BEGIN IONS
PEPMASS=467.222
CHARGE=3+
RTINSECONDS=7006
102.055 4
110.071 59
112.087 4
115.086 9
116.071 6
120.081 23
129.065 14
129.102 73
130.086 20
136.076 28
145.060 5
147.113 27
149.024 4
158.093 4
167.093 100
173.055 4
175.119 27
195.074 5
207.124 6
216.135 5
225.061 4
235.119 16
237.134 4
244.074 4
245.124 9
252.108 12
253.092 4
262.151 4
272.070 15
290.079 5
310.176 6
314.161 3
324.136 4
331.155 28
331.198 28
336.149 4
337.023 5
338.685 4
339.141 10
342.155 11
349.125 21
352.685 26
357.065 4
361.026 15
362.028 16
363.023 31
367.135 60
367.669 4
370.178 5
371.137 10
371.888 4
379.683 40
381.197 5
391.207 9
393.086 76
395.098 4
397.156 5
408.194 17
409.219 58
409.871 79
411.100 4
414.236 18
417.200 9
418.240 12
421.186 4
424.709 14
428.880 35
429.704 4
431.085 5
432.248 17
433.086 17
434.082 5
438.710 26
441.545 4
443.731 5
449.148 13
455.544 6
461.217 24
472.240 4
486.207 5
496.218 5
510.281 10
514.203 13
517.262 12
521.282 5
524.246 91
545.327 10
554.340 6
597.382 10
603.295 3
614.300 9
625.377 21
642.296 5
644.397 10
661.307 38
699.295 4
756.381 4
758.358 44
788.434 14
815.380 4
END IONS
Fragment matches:
| m/z | ion |
|---|---|
| 175.12 | y1 |
| 262.15 | y2 |
| 409.22 | y3 |
| 524.25 | y4 |
| 661.31 | y5 |
| 331.16 | y5(2+) |
| 758.36 | y6 |
| 379.68 | y6(2+) |
| 443.73 | y7(2+) |
| 517.26 | y8(2+) |
| 614.30 | y9(2+) |
| 409.87 | y9(3+) |
| 428.88 | y10(3+) |
| 173.06 | b2 |
| 367.14 | b3 |
| 514.20 | b4 |
| 642.30 | b5 |
| 370.18 | b6(2+) |
| 438.71 | b7(2+) |
| 496.22 | b8(2+) |
| 158.09 | y1-NH3 |
| 245.12 | y2-NH3 |
| 391.21 | y3-H2O |
| 349.13 | b3-H2O |
| 429.70 | b7-H2O(2+) |
| 145.06 | a2 |
| 339.14 | a3 |
| 486.21 | a4 |
| 461.22 | prec-H2O(3+) |
| 510.28 | internal-FKPH |
| 110.07 | immonium H |
| 112.09 | immonium R-NH3 |
| 120.08 | immonium F |
Likeliest peptide: DGH[Carbamidomethyl]FKPHDFSR
Certainty: 40%
Competing matches: [Carbamidomethyl]-DGHFKPHDFSR (35%); none of these (25%)
Too few site-determining ions to place the modification firmly.
Observed mass: 1398.644 Da

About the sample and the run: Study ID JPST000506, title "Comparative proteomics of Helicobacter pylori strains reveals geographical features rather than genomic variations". The proteins underwent trypsin digestion.